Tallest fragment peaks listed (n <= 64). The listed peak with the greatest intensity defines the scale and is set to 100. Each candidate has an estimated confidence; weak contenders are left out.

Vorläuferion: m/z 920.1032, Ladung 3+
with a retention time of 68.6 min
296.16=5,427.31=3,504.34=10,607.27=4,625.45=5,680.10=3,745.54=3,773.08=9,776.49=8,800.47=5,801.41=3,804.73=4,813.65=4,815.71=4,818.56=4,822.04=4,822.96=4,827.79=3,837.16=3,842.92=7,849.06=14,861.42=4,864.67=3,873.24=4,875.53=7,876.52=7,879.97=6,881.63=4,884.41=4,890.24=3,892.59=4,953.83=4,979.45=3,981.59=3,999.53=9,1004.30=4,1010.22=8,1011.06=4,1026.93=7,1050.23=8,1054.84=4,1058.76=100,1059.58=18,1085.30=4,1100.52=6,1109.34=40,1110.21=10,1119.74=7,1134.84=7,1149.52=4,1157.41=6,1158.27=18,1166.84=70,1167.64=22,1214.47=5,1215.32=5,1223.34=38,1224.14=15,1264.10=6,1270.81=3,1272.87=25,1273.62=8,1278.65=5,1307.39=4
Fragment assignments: y4+ at 504.34 | y6+ at 818.56 | y10+ at 1278.65 | y13++ at 822.04 | y16++ at 981.59 | y17++ at 1010.22 | y18++ at 1058.76 | y19++ at 1109.34 | y20++ at 1166.84 | y21++ at 1223.34 | y22++ at 1272.87 | y22+++ at 849.06 | b4+ at 427.31 | y6-H2O+ at 800.47 | b3-H2O+ at 296.16 | b6-H2O+ at 625.45
Top candidate: LTVIDTPGFGDHINNENCWQPIM[+15.9949]K
Assignment confidence: 90%
Source protein: Septin-9 (SEPTIN9, Q9UHD8); Residues: 358-381; Species: Homo sapiens; Observed mass: 2757.288 Da

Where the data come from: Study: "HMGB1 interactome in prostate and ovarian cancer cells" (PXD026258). Organism of origin: Homo sapiens. Sample details: material: cancer cells. Peptides were generated by digestion with trypsin. Run on LTQ Orbitrap Velos, fragmented with CID. Fragments were measured at unit resolution, so match them within 0.5 m/z.